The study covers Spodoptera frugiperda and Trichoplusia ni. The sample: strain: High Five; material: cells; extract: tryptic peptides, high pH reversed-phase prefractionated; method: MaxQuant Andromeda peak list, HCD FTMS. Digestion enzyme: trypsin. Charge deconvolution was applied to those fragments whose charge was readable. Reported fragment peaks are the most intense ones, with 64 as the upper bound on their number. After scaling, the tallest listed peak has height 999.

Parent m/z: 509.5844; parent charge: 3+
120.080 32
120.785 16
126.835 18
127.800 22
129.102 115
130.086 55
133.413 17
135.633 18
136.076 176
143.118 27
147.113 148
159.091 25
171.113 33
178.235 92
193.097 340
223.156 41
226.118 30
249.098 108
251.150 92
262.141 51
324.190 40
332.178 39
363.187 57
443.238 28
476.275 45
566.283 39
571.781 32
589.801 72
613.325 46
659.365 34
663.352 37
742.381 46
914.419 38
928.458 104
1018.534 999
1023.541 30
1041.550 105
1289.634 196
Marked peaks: 147.113 (y1 +K); 262.141 (y2 +D); 363.187 (y3 +T); 476.275 (y4 +L); 613.325 (y5 +H); 742.381 (y6 +E); 928.458 (y7 +W); 1041.550 (y8 +I); 589.801 (y9²⁺ +H); 914.419 (b7); 129.102 (y1-H2O); 130.086 (y1-NH3); 1023.541 (y8-H2O); 1289.634 (y10-NH3); 193.097 (a2); 223.156 (internal HI-CO); 251.150 (internal HI); 136.076 (imm(Y)); 159.091 (imm(W))
Peptide: GYQHIWEHLTDK 0.99
Modifications: none
Molecular formula: C70H99N19O20
Precursor mass error: -0.0 ppm
Bond coverage: 9 of 11
Order not shown by the fragments: G1-Q3